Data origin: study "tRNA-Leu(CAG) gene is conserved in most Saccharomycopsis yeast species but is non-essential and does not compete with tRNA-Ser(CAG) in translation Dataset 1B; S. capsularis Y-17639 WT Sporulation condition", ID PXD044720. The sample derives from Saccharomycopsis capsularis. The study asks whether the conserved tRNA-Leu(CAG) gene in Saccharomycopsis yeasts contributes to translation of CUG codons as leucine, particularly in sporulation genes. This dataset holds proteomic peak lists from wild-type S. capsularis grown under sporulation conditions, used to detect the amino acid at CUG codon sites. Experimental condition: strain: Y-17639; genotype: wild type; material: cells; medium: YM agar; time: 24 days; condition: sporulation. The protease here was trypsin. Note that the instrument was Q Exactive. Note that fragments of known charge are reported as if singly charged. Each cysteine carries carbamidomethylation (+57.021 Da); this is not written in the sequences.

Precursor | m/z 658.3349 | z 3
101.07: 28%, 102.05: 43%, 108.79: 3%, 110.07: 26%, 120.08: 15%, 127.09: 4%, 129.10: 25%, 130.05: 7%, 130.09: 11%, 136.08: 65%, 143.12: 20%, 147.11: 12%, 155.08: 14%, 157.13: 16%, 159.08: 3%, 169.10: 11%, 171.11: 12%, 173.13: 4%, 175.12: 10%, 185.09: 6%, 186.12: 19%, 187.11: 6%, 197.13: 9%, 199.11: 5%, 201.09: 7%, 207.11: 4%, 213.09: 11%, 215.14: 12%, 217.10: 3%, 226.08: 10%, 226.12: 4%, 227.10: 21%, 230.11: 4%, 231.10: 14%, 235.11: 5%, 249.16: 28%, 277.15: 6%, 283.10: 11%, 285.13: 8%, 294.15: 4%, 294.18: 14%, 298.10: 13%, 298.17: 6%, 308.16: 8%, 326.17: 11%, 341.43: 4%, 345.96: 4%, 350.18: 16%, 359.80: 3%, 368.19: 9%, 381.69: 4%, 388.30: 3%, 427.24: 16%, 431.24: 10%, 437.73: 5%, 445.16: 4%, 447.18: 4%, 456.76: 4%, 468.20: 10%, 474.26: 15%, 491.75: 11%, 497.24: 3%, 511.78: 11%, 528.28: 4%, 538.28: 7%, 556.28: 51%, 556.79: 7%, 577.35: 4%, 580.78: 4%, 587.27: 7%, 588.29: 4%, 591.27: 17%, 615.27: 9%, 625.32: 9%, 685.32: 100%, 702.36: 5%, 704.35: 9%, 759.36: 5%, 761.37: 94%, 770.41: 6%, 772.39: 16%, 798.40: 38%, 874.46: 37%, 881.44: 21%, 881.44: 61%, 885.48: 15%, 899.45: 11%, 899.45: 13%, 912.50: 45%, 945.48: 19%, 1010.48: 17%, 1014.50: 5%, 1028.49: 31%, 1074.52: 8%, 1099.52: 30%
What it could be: no confident match